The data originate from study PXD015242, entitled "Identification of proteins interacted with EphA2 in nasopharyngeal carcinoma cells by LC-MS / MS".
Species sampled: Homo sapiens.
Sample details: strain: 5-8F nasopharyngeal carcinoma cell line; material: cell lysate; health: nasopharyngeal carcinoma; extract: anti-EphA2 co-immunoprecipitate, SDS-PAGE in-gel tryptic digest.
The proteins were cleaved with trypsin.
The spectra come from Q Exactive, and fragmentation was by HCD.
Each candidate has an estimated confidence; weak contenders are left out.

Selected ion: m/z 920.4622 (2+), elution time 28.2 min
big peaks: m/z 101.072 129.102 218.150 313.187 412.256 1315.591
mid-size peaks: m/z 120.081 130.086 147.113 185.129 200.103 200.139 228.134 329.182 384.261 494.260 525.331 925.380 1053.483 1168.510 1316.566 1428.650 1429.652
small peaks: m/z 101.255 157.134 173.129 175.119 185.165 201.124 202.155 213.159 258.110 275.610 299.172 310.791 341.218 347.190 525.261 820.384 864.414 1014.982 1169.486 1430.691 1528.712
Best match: LAQVIFDKNDSDFEAK
Certainty: confident, 99%
Mods: none
Formula: C82H126N20O28
Explained intensity: 86%
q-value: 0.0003
Organism: Homo sapiens
Ions assigned: 147.113 y1 | 218.150 y2 | 347.190 y3 | 494.260 y4 | 925.380 y8 | 1053.483 y9 | 1168.510 y10 | 1315.591 y11 | 1428.650 y12 | 185.129 b2 | 313.187 b3 | 412.256 b4 | 525.331 b5 | 129.102 y1-H2O | 130.086 y1-NH3 | 200.139 y2-H2O | 201.124 y2-NH3 | 329.182 y3-H2O | 157.134 a2 | 384.261 a4 | 185.165 int VI-CO | 200.103 int AQ | 213.159 int VI | 228.134 int QV | 299.172 int AQV | 341.218 int QVI | 101.072 Imm-Q | 120.081 Imm-F | 1429.652 y12 isotope